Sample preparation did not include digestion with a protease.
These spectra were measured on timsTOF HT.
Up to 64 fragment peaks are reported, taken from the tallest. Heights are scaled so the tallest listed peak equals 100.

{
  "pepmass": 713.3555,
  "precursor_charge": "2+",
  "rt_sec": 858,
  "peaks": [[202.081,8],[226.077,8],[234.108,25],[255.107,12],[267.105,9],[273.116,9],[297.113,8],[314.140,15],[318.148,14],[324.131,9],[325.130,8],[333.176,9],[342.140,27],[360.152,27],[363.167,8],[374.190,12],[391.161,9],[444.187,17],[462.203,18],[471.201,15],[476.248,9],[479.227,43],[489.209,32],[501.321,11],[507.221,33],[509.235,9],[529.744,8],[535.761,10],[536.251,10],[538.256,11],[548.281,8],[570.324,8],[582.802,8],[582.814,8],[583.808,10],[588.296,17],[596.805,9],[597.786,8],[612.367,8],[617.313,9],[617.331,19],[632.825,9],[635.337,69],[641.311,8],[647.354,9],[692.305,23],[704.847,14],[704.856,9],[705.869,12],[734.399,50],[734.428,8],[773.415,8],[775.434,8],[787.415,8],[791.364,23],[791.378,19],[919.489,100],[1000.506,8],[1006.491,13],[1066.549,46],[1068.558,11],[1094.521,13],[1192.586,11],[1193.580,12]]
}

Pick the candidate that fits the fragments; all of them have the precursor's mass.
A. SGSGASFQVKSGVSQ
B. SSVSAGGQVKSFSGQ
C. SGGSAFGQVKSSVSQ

C, SGGSAFGQVKSSVSQ. Match counts for b and y ions: 6 for A, 0 for B and 14 for C.

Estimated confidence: 0.99
Ions assigned: y9 = 919.489, y6 = 635.337, y7 = 734.399, y10 = 1066.549, a6 = 479.227, b6 = 507.221, b6-H2O = 489.209, b5 = 360.152, b5-H2O = 342.140, y2 = 234.108, b8 = 692.305, b9 = 791.364, y6-H2O = 617.331, b13-NH3++ = 588.296, precursor-NH3++ = 704.847, b11 = 1006.491, b13 iso1 = 1193.580, b13 = 1192.586, b12-H2O++ = 538.256, b13++ = 596.805, y3 = 333.176, b3 = 202.081, int(GSAF) = 363.167